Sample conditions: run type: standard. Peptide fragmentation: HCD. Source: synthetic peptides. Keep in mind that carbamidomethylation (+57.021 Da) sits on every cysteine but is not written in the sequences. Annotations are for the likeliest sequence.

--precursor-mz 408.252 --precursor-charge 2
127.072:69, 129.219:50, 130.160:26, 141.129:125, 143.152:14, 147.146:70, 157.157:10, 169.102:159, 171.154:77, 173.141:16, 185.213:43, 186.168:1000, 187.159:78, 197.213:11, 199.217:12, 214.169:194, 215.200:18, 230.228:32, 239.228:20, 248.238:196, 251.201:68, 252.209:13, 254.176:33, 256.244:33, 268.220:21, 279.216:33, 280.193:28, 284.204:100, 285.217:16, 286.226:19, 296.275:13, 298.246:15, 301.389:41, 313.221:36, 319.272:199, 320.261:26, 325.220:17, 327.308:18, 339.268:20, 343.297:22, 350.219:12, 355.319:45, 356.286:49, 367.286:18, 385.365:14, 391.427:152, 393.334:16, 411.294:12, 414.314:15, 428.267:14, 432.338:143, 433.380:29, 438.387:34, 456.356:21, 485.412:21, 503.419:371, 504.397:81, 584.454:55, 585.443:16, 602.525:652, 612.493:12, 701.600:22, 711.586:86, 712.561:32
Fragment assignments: nothing assigned
Assignment: NVVALATK - possible